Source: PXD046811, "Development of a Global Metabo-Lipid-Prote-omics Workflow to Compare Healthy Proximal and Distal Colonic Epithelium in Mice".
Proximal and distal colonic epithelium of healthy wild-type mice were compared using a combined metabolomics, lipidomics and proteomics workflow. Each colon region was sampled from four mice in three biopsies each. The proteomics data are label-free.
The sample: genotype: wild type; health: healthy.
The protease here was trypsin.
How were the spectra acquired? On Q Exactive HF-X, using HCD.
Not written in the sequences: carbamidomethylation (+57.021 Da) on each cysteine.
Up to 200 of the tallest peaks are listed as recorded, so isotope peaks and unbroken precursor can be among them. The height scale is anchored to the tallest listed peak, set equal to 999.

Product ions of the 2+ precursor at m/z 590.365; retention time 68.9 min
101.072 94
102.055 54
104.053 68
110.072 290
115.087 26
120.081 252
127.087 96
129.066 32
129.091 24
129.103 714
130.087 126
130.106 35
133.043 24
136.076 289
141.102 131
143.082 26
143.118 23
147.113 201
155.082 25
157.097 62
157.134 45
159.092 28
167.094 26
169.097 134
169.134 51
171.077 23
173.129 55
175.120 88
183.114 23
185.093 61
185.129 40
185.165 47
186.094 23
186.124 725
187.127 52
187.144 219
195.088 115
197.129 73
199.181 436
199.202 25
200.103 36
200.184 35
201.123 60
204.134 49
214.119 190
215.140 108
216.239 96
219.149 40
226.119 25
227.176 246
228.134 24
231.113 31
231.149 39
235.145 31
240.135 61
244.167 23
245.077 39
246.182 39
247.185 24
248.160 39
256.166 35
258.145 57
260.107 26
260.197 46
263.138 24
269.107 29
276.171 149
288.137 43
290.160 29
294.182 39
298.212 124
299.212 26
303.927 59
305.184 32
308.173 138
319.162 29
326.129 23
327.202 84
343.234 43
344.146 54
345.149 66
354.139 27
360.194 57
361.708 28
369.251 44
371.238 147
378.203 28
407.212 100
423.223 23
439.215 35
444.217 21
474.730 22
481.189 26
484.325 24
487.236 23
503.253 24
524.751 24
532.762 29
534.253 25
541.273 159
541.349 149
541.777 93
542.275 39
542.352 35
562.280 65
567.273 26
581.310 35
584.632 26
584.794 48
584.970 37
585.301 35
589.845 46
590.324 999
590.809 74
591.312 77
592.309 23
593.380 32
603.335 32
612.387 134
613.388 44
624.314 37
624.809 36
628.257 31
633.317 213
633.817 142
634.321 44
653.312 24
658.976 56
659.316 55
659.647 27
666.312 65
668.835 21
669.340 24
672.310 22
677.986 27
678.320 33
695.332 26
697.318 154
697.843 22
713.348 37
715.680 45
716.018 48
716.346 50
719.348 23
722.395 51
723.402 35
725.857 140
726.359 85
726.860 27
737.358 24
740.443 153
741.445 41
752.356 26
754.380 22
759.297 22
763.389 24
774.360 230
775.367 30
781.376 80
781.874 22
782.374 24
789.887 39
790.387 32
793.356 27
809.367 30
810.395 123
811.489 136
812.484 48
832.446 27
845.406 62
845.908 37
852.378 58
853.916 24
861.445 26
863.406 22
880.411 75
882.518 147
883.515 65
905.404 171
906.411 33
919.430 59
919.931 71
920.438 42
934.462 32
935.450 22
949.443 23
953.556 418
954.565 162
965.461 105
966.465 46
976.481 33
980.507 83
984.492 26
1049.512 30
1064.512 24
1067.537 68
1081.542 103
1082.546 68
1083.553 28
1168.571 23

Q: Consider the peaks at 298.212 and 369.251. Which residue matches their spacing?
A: The gap is 71.039, which matches alanine (A), residue mass 71.037.

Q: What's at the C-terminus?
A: Arginine, written R.

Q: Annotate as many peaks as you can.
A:
101.07,imm. Q
175.12,y1
199.18,a2
200.18,a2 M+1
227.18,b2
256.17,IAA internal
298.21,b3
369.25,b4
371.24,y3
484.33,y4
541.35,y5
542.35,y5 M+1
612.39,y6
613.39,y6 M+1
740.44,y7
741.45,y7 M+1
811.49,y8
882.52,y9
883.52,y9 M+1
953.56,y10
954.57,y10 M+1

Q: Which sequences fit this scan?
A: LIAAAQAGLPVR
P(correct): 0.99
Close rivals: none
Probably co-isolated: NVLGHMQQGGAPSPFDRNFGTK/4 at m/z 590.29, with y1 147.11, b2 214.12, y2 248.16, y3 305.18, b3 327.20, y6 722.40, b9 965.46, y8 984.49, y9 1081.54